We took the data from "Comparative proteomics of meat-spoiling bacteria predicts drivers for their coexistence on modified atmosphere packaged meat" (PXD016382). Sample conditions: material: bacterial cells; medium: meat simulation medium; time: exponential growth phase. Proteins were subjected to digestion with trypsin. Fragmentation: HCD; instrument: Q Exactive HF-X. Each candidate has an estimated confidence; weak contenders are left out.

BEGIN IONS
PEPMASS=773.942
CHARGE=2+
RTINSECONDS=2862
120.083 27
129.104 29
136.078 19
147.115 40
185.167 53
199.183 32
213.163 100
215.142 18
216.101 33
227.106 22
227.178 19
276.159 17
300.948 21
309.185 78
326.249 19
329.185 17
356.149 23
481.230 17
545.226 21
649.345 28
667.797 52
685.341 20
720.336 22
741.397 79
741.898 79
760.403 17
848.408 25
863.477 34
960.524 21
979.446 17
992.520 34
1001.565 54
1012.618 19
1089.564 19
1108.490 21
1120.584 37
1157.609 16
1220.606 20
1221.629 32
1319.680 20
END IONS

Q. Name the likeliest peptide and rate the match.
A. VLLTQETIM[+15.9949]QNLK
Estimated confidence: 99%

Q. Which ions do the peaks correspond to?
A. y1-H2O 129.104 | y1 147.115 | a2 185.167 | b2 213.163 | b3 326.249 | y5 649.345 | y7 863.477 | y8 992.520 | y9 1120.584 | y10 1221.629
Probably co-isolated: SQLMESITNEQLR, charge 2, m/z 774.90; its peaks: b2 216.101 | b3 329.185 | y6 760.403 | y8 960.524 | y9 1089.564 | y10 1220.606